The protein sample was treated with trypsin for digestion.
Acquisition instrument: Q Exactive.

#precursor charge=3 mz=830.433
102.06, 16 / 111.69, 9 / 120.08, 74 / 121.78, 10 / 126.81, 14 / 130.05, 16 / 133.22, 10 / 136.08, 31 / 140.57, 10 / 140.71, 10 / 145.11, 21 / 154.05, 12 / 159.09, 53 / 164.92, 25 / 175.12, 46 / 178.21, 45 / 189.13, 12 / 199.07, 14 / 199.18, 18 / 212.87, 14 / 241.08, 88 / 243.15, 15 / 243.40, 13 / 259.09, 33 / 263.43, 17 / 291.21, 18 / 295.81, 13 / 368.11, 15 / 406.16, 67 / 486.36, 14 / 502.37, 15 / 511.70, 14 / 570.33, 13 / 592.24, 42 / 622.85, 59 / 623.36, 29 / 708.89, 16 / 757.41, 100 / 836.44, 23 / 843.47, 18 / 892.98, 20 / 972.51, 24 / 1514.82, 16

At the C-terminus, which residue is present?
Arginine [R].

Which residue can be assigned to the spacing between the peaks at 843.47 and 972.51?
Gap 129.04: glutamate (E), residue mass 129.04.

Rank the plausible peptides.
(ac)-SEFWLISAPGDK(itraq4)ENLQALER
Confidence in the match: 99%
Runners-up: -

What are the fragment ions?
757.41 is y12++, 241.08 is b2-H2O+, 120.08 is F immonium, 406.16 is b3+, 622.85 is y9++, 159.09 is W immonium, 175.12 is y1+, 592.24 is b4+, 259.09 is b2+, 972.51 is y8+, 836.44 is y14++, 145.11 is intact tag, 892.98 is y15++, 843.47 is y7+, 130.05 is b1+, 708.89 is y11++, 102.06 is a1+

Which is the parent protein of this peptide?
V-type proton ATPase subunit C 2 (Atp6v1c2, Q99L60), residues 2 to 21.

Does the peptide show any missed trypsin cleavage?
Count: 1. Location: after K12.

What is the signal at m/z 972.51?
m/z: 972.51 | Ion: y8+ | Description: the last 8 residues (ENLQALER), charge 1+

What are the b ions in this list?
b1, b2, b3 and b4.